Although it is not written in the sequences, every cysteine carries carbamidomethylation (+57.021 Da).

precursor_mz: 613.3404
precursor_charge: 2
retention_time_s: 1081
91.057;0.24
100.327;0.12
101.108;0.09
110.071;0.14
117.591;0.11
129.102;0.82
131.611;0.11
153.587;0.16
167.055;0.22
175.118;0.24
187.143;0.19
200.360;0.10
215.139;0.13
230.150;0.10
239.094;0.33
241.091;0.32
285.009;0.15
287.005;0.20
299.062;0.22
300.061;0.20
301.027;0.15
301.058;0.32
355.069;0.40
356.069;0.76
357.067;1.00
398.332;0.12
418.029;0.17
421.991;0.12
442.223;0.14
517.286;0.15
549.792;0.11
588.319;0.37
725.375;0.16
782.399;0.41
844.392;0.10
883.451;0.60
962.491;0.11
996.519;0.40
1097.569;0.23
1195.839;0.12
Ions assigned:
ion	m/z
y1 +R	175.118
y4 +GWV	517.286
y5 +A	588.319
y6 +H	725.375
y7 +G	782.399
y8 +T	883.451
y8 2+	442.223
y9 +L	996.519
y10 +T	1097.569
b2 +KT	230.150
a1	101.108
immonium H	110.071
Candidate: KTLTGHAGWVR (99%)
Formula: C55H88N18O14 | Share of listed intensity explained: 30% | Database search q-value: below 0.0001 | Protein: Uncharacterized protein (NITMOv2_3628, A0A0K2GGD6) | Position in protein: 283-293 | Organism: Nitrospira moscoviensis | Observed mass: 1224.666 Da | Order not fixed by the main ion series: G8-V10

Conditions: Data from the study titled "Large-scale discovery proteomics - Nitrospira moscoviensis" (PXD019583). The biological material was derived from Nitrospira moscoviensis. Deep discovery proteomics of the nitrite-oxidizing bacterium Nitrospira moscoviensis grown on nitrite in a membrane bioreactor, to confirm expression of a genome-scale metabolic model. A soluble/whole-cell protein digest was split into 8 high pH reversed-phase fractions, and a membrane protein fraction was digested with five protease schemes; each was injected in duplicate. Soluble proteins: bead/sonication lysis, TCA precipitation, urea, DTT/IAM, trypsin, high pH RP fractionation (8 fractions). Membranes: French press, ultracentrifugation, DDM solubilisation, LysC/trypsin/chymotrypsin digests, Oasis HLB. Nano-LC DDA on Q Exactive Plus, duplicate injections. Conditions of this sample: run type: fraction series; strain: M-1; genome: NZ_CP011801.1; material: cells; medium: NOB mineral salts medium with nitrite; setting: membrane bioreactor, steady state; extract: soluble protein fraction, high pH reversed-phase fractionated; fraction: high pH fraction 6. The digesting enzyme was trypsin.